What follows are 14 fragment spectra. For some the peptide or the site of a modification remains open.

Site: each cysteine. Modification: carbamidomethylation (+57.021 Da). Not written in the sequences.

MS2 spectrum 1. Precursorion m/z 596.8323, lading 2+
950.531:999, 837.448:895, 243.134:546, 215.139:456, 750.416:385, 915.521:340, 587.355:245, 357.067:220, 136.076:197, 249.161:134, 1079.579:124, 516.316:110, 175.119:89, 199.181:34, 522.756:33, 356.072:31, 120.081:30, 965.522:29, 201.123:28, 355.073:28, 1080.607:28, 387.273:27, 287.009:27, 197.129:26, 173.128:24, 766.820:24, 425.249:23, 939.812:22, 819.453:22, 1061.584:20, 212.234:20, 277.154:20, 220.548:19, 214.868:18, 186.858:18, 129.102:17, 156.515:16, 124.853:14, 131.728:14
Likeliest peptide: LELSYAEVLR
Confidence in the match: 99%
Close rivals: none
Chemical formula: C54H89N13O17
Precursor mass error: +0.1 ppm
Neutral mass: 1191.650 Da
Stretches of unproven order: V8-L9
Peak identities: 136.076 (Imm-Y); 173.128 (int. LS-CO); 175.119 (y1); 201.123 (int. LS); 215.139 (a2); 243.134 (b2); 387.273 (y3); 516.316 (y4); 587.355 (y5); 750.416 (y6); 837.448 (y7); 950.531 (y8); 1079.579 (y9)

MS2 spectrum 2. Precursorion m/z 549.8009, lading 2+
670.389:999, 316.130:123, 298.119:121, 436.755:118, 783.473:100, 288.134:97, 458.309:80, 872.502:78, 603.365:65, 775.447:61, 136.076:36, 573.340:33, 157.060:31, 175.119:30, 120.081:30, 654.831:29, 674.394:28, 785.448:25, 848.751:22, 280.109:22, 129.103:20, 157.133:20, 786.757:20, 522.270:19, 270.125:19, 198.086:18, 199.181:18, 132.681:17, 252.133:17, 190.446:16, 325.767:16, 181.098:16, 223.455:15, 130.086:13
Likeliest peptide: EWIPDLVAR
Confidence in the match: 99%
Close rivals: none
Chemical formula: C51H79N13O14
Precursor mass error: +0.3 ppm
Neutral mass: 1097.587 Da
Stretches of unproven order: E1-W2, L6-A8
Peak identities: 175.119 (y1); 288.134 (a2); 298.119 (b2-H2O); 316.130 (b2); 458.309 (y4); 573.340 (y5); 670.389 (y6); 783.473 (y7)

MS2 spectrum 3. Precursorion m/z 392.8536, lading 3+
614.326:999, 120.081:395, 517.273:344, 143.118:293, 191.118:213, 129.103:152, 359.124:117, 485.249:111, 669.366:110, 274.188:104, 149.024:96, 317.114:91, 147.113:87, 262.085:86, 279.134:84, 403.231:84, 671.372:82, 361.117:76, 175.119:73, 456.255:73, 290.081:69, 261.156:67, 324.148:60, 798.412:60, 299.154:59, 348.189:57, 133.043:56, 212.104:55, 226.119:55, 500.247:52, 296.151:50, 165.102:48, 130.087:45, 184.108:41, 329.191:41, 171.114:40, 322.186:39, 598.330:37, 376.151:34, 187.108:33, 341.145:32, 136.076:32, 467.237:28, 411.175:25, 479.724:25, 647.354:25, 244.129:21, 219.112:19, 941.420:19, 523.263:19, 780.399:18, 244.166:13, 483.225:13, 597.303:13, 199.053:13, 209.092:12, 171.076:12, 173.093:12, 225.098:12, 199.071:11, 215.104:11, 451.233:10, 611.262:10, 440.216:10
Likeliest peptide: AFCEALHSNK
Confidence in the match: 99%
Close rivals: none
Chemical formula: C50H77N15O16S
Precursor mass error: -0.3 ppm
Species: Trichoplusia ni
Neutral mass: 1175.539 Da
Stretches of unproven order: A1-F2
Peak identities: 120.081 (Imm-F); 129.103 (y1-H2O); 130.087 (y1-NH3); 133.043 (Imm-C(cam)); 147.113 (y1); 191.118 (a2); 219.112 (b2); 244.129 (y2-NH3); 261.156 (y2); 322.186 (int. ALH); 348.189 (y3); 361.117 (int. CEA); 451.233 (int. EALH); 467.237 (y4-H2O); 479.724 (y8++); 485.249 (y4); 598.330 (y5); 669.366 (y6); 780.399 (y7-H2O); 798.412 (y7); 941.420 (y8-NH3)

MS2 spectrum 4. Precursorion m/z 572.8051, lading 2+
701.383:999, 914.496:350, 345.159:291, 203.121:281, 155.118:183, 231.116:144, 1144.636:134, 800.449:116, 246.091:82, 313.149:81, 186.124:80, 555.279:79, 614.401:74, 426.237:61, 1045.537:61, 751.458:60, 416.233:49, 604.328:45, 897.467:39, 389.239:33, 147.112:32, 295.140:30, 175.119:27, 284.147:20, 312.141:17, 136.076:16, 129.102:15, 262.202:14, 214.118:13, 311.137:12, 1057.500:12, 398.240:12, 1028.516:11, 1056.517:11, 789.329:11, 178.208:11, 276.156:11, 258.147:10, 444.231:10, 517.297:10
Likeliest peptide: VMNVPSQLEK
Confidence in the match: 99%
Close rivals: none
Chemical formula: C49H85N13O16S
Precursor mass error: -0.1 ppm
Species: Trichoplusia ni
Neutral mass: 1143.596 Da
Stretches of unproven order: none
Peak identities: 129.102 (y1-H2O); 147.112 (y1); 186.124 (int. NV-CO); 203.121 (a2); 214.118 (int. NV); 231.116 (b2); 246.091 (int. MN); 258.147 (y2-H2O); 276.156 (y2); 295.140 (int. PSQ-H2O); 313.149 (int. PSQ); 345.159 (b3); 389.239 (y3); 416.233 (a4); 426.237 (int. PSQL); 444.231 (b4); 517.297 (y4); 555.279 (int. PSQLE); 604.328 (y5); 701.383 (y6); 800.449 (y7); 897.467 (y8-NH3); 914.496 (y8); 1028.516 (y9-NH3); 1045.537 (y9)

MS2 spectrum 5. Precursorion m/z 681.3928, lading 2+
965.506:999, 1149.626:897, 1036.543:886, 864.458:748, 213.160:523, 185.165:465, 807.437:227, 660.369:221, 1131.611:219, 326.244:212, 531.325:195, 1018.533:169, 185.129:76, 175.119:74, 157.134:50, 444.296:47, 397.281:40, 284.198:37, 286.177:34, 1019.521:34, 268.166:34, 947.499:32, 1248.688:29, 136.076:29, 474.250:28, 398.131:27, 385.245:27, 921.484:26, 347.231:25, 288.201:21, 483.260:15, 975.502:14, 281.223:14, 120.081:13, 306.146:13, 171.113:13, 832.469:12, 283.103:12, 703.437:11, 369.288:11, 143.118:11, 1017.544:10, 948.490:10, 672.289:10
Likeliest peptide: LVLATGFESGVIR
Confidence in the match: 99%
Close rivals: none
Chemical formula: C62H104N16O18
Precursor mass error: -0.3 ppm
Species: Trichoplusia ni
Neutral mass: 1360.771 Da
Stretches of unproven order: G10-V11
Peak identities: 120.081 (Imm-F); 157.134 (int. LA-CO); 175.119 (y1); 185.129 (int. LA); 185.165 (a2); 213.160 (b2); 268.166 (int. LAT-H2O); 284.198 (int. VLA); 286.177 (int. LAT); 288.201 (y2); 306.146 (int. TGF); 326.244 (b3); 369.288 (a4); 385.245 (int. VLAT); 397.281 (b4); 444.296 (y4); 474.250 (y9-H2O++); 483.260 (y9++); 531.325 (y5); 660.369 (y6); 807.437 (y7); 864.458 (y8); 947.499 (y9-H2O); 965.506 (y9); 1018.533 (y10-H2O); 1019.521 (y10-NH3); 1036.543 (y10); 1131.611 (y11-H2O); 1149.626 (y11); 1248.688 (y12)

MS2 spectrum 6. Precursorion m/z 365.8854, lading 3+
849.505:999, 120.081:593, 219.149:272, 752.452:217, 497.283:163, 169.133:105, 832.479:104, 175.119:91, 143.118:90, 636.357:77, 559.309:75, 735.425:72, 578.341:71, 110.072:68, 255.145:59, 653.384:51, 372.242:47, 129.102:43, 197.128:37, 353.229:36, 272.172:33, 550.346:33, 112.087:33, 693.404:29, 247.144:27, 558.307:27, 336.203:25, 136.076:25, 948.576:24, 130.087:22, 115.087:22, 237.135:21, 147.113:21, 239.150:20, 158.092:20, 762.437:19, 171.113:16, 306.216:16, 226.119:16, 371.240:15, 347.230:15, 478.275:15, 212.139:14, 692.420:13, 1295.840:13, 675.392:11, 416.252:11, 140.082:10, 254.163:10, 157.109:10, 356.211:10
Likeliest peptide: FVPVRPQPR
Confidence in the match: 99%
Close rivals: none
Chemical formula: C51H82N16O11
Precursor mass error: -0.5 ppm
Neutral mass: 1094.634 Da
Stretches of unproven order: P6-Q7
Peak identities: 112.087 (Imm-R-NH3); 120.081 (Imm-F); 157.109 (y1-H2O); 158.092 (y1-NH3); 169.133 (int. VP-CO); 175.119 (y1); 197.128 (int. VP); 219.149 (a2); 226.119 (int. PQ); 247.144 (b2); 254.163 (y2-H2O); 255.145 (y2-NH3); 272.172 (y2); 353.229 (int. PVR); 497.283 (y4); 578.341 (int. PVRPQ); 636.357 (y5-NH3); 653.384 (y5); 675.392 (int. PVRPQP); 735.425 (y6-NH3); 752.452 (y6); 832.479 (y7-NH3); 849.505 (y7); 948.576 (y8)

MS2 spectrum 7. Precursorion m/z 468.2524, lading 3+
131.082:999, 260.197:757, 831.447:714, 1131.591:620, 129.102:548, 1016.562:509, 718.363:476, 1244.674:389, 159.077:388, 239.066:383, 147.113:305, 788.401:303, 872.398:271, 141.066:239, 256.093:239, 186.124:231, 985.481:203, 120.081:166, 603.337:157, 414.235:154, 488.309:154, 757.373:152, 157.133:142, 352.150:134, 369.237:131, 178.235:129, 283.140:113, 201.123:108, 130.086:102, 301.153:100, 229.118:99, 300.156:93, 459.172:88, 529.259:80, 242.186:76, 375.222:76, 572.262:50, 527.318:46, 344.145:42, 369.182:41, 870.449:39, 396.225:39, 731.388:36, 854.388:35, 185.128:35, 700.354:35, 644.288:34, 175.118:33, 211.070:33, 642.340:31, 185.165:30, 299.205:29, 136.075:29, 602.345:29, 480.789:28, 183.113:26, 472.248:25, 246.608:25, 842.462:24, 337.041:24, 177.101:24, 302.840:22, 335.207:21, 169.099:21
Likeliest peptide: SALDGKIDDLDLK
Confidence in the match: 99%
Close rivals: none
Chemical formula: C60H103N15O23
Precursor mass error: +0.2 ppm
Neutral mass: 1401.735 Da
Stretches of unproven order: S1-A2, G5-K6
Peak identities: 129.102 (y1-H2O); 130.086 (y1-NH3); 131.082 (a2); 141.066 (b2-H2O); 147.113 (y1); 157.133 (int. AL-CO); 159.077 (b2); 185.128 (int. AL); 186.124 (int. GK); 201.123 (int. LD-CO); 229.118 (int. LD); 242.186 (y2-H2O); 260.197 (y2); 300.156 (int. ALD); 301.153 (int. DGK); 344.145 (int. IDD); 369.182 (b4-H2O); 375.222 (y3); 414.235 (int. LDGK); 459.172 (int. DDLD); 488.309 (y4); 603.337 (y5); 700.354 (y6-H2O); 718.363 (y6); 831.447 (y7); 1016.562 (y9); 1131.591 (y10); 1244.674 (y11)

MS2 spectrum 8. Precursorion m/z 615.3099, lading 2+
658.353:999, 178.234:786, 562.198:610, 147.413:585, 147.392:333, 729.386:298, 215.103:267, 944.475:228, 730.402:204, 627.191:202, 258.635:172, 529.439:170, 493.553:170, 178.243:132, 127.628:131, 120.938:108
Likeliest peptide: VDASQAPSNVGGK
Confidence in the match: 90%
Close rivals: none
Chemical formula: C50H84N16O20
Precursor mass error: +0.4 ppm
Neutral mass: 1228.605 Da
Stretches of unproven order: V1-D2, S4-Q5, P7-K13
Peak identities: 215.103 (b2); 658.353 (y7); 729.386 (y8); 944.475 (y10)

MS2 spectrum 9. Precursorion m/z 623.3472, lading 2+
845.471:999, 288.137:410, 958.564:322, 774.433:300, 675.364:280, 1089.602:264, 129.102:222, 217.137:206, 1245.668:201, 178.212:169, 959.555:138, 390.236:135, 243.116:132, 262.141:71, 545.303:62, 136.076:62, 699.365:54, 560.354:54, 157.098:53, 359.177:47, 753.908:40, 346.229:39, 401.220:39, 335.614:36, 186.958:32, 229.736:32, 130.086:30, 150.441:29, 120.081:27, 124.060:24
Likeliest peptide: GVMLAVDAVKDK
Confidence in the match: 50%
Close rivals: GVMIAVDAVKDK, 50%
Neutral mass: 1244.680 Da
Peak identities for the leading candidate: 129.102 (a2); 130.086 (y1-NH3); 157.098 (b2); 262.141 (y2); 288.137 (b3); 390.236 (y3); 401.220 (b4); 545.303 (y10++); 675.364 (y6); 774.433 (y7); 845.471 (y8); 958.564 (y9); 1089.602 (y10)

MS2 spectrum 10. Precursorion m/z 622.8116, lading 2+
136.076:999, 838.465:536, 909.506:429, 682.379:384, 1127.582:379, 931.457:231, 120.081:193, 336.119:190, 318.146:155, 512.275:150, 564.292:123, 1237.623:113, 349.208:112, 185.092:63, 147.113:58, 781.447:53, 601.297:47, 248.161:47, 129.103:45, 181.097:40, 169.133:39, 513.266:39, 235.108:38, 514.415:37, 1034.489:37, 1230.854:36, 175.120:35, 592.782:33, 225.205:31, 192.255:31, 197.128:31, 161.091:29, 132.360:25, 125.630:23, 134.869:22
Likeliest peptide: DGYAGVGIYTTK
Confidence in the match: 99%
Close rivals: none
Chemical formula: C56H85N13O19
Precursor mass error: +0.1 ppm
Neutral mass: 1243.609 Da
Stretches of unproven order: D1-Y3, G7-I8
Peak identities: 129.103 (y1-H2O); 136.076 (Imm-Y); 147.113 (y1); 235.108 (int. YA); 248.161 (y2); 336.119 (b3); 349.208 (y3); 512.275 (y4); 682.379 (y6); 781.447 (y7); 838.465 (y8); 909.506 (y9)

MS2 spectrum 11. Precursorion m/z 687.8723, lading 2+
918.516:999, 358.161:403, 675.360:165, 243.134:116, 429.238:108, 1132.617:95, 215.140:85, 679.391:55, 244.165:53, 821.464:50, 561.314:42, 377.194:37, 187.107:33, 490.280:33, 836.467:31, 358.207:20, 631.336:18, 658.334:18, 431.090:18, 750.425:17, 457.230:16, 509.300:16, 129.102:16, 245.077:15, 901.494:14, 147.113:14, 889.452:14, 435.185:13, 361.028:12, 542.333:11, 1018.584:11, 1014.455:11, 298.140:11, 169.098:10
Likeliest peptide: IEDVPAAHIANPK
Confidence in the match: 99%
Close rivals: none
Chemical formula: C61H99N17O19
Precursor mass error: -0.2 ppm
Species: Trichoplusia ni
Neutral mass: 1373.730 Da
Stretches of unproven order: I9-A10
Peak identities: 129.102 (y1-H2O); 147.113 (y1); 169.098 (int. PA); 215.140 (a2); 243.134 (b2); 244.165 (y2); 245.077 (int. ED); 358.161 (b3); 358.207 (y3); 377.194 (int. PAAH); 429.238 (a4); 457.230 (b4); 490.280 (int. PAAHI); 509.300 (y10++); 542.333 (y5); 561.314 (int. PAAHIA); 631.336 (y12++); 679.391 (y6); 750.425 (y7); 821.464 (y8); 901.494 (y9-NH3); 918.516 (y9); 1132.617 (y11)

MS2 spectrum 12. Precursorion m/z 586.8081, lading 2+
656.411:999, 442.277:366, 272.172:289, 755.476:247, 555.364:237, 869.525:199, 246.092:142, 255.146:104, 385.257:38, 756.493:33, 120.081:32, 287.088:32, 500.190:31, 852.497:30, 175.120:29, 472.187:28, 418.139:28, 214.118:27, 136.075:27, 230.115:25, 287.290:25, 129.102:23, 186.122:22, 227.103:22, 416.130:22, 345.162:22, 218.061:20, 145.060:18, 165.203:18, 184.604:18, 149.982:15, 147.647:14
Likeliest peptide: GDMNVTLGIPR
Confidence in the match: 99%
Close rivals: none
Chemical formula: C49H85N15O16S
Precursor mass error: -0.3 ppm
Neutral mass: 1171.602 Da
Stretches of unproven order: G1-M3
Peak identities: 145.060 (a2); 175.120 (y1); 186.122 (int. NV-CO); 214.118 (int. NV); 246.092 (int. MN); 255.146 (y2-NH3); 272.172 (y2); 345.162 (int. MNV); 385.257 (y3); 418.139 (b4); 442.277 (y4); 500.190 (b5-NH3); 555.364 (y5); 656.411 (y6); 755.476 (y7); 852.497 (y8-NH3); 869.525 (y8)

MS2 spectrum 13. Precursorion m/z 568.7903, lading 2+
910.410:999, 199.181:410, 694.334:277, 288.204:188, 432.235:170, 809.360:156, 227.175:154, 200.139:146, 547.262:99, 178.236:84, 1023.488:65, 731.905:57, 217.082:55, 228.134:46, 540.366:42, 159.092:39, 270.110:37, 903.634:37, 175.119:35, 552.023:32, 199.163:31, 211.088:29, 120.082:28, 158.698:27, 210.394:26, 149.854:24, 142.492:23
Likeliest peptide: LLTDFDWAR
Confidence in the match: 99%
Close rivals: none
Chemical formula: C53H77N13O15
Precursor mass error: -0.1 ppm
Species: Trichoplusia ni
Neutral mass: 1135.566 Da
Stretches of unproven order: W7-A8
Peak identities: 120.082 (Imm-F); 159.092 (Imm-W); 175.119 (y1); 199.181 (a2); 217.082 (int. TD); 227.175 (b2); 432.235 (y3); 547.262 (y4); 694.334 (y5); 809.360 (y6); 910.410 (y7); 1023.488 (y8)

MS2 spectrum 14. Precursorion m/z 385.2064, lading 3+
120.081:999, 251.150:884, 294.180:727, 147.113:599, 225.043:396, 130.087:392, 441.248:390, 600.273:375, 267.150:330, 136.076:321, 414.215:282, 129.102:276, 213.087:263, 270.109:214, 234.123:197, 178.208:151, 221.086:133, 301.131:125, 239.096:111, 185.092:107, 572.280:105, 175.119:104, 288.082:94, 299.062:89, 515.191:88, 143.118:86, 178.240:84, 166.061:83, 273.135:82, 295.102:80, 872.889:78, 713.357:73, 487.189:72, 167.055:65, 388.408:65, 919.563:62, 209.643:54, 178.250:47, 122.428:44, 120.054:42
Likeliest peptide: LHYEGLFFK
Confidence in the match: 99%
Close rivals: none
Chemical formula: C58H80N12O13
Precursor mass error: +0.5 ppm
Species: Trichoplusia ni
Neutral mass: 1152.597 Da
Stretches of unproven order: L1-H2, E4-G5
Peak identities: 120.081 (Imm-F); 129.102 (y1-H2O); 130.087 (y1-NH3); 136.076 (Imm-Y); 147.113 (y1); 251.150 (b2); 273.135 (int. HY-CO); 294.180 (y2); 301.131 (int. HY); 414.215 (b3); 441.248 (y3); 487.189 (int. HYEG); 572.280 (a5); 600.273 (b5); 713.357 (b6)

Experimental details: Species in the dataset: Spodoptera frugiperda and Trichoplusia ni. The peptides come from proteins digested with trypsin. Fragment peaks have been charge-reduced to 1+ wherever their charge could be determined.